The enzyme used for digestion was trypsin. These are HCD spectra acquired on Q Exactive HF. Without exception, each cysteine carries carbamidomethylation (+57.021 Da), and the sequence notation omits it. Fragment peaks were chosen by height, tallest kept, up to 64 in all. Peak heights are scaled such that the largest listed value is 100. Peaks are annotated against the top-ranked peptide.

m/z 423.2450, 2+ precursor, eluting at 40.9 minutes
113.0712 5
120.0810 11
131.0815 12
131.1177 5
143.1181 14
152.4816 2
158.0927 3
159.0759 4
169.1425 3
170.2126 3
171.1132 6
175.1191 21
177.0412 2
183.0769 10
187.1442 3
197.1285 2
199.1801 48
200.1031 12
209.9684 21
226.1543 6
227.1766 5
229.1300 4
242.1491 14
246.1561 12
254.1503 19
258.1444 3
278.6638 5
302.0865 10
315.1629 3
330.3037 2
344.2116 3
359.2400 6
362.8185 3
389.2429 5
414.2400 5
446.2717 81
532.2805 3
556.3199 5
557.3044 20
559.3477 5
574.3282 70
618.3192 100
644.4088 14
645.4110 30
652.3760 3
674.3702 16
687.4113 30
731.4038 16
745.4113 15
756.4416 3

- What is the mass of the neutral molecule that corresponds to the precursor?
  844.475 Da, i.e. (m/z − 1.00728) × 2.

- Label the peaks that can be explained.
  131.0815 a2+, 158.0927 y1-NH3+, 159.0759 b2+, 175.1191 y1+, 229.1300 y2-NH3+, 242.1491 LQ internal, 246.1561 y2+, 254.1503 b3-H2O+, 278.6638 y5-H2O++, 344.2116 y6++, 359.2400 y3+, 414.2400 precursor-H2O++, 446.2717 y4+, 556.3199 y5-H2O+, 557.3044 y5-NH3+, 574.3282 y5+, 687.4113 y6+

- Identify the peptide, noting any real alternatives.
  GTLQSIAR, high

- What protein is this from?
  Phenylalanine--tRNA ligase alpha subunit (pheS, A0A3S6QTE7, Liquorilactobacillus hordei), residues 232 to 239.

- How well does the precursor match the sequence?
  The calculated m/z is 423.2456, so the error is -1.4 ppm.

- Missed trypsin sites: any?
  Zero missed sites.